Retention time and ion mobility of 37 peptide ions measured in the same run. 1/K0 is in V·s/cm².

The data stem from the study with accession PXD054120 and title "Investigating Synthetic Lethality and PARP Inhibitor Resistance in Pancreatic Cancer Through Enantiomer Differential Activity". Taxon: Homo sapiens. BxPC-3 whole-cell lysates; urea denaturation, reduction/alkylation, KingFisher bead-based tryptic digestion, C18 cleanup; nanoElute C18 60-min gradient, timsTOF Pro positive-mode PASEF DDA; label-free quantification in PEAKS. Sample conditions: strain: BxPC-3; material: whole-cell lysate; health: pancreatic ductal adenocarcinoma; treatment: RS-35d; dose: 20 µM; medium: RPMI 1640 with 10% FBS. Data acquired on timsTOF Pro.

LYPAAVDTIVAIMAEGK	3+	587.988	57.9	0.924
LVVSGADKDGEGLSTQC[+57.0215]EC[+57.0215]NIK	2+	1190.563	25.6	1.237
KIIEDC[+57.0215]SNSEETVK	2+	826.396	16.7	1.092
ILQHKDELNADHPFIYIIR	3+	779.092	34.9	1.037
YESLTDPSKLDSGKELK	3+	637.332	25.5	0.942
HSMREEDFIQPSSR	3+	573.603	20.5	0.835
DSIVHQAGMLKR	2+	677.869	20.5	0.979
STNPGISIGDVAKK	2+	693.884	23.8	0.994
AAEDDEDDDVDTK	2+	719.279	14.5	0.957
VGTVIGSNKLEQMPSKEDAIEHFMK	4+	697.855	34.4	0.951
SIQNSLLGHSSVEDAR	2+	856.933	26.4	1.120
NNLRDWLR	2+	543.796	28.4	0.880
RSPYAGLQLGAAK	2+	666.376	24.3	0.986
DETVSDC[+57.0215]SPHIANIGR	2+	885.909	23.6	1.098
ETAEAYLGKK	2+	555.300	16.1	0.894
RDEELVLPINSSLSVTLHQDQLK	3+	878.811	42.5	1.028
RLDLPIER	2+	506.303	26.8	0.888
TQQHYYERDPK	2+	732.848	7.7	0.982
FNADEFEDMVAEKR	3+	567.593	36.6	0.845
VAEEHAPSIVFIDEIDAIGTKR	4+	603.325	43.9	0.903
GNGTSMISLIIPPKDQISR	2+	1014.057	41.1	1.207
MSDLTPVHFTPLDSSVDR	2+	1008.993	38.9	1.188
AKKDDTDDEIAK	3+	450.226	9.7	0.777
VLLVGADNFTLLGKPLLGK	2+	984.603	50.7	1.271
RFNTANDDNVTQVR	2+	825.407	18.5	1.034
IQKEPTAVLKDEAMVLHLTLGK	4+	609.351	41.9	0.891
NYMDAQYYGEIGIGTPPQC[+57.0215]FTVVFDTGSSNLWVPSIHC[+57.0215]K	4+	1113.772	58.7	1.054
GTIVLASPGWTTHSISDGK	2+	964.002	34.6	1.214
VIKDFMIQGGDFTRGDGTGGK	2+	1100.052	31.6	1.197
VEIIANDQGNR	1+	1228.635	20.4	1.224
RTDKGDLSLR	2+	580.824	12.9	0.897
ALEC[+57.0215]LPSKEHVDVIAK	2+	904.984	25.8	1.143
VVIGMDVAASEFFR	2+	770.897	58.4	1.037
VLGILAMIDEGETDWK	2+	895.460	57.1	1.135
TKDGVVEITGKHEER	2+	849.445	13.2	1.058
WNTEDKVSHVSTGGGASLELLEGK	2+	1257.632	33.2	1.258
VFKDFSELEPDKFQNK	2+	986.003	32.3	1.169